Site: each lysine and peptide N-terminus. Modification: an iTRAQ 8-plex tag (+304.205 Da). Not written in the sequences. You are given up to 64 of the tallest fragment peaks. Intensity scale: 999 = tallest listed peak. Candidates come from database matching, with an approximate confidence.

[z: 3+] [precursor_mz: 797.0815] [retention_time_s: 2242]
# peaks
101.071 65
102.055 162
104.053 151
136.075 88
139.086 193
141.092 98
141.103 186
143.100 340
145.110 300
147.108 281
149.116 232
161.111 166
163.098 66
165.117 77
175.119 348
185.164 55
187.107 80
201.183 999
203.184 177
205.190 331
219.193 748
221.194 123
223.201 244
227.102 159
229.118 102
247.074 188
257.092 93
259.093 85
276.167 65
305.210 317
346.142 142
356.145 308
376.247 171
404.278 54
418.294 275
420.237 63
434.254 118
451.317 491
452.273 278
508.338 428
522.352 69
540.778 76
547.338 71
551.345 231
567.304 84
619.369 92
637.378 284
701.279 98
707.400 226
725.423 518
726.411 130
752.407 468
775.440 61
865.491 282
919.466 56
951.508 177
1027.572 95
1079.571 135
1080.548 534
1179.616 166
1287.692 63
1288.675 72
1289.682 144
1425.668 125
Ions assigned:
* 451.317 = y(1) +K
* 508.338 = y(2) +G
* 637.378 = y(3) +E
* 752.407 = y(4) +D
* 865.491 = y(5) +I
* 1079.571 = y(7) +DV
* 452.273 = b(1) +F
* 551.345 = b(2) +V
* 951.508 = b(6)
* 1080.548 = b(7) +E
* 1179.616 = b(8) +V
* 1425.668 = b(10) +MD
* 619.369 = y(3)-H2O
* 707.400 = b(4)-H2O
* 346.142 = internal VMD
* 356.145 = internal PEE
* 701.279 = internal PEEVMD
* 102.055 = immonium E
* 104.053 = immonium M
* 305.210 = cleaved tag
Candidate peptides:
  FVSSPEEVMDVIDEGK, probability 0.99
Chemical formula: C91[13C]14H169N23[15N]2O35S | Precursor error: -4.9 ppm | Source protein: Kinesin-like protein (A0A3Q1FR06) | Residues: 174-189 | Protein's organism: Acanthochromis polyacanthus | Measured neutral mass: 2388.223 Da | Order taken from the database: S3-E6

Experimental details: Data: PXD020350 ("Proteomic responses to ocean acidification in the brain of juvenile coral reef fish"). The sample was obtained from Acanthochromis polyacanthus. Proteins were subjected to digestion with trypsin. Instrument for these spectra: Q Exactive HF.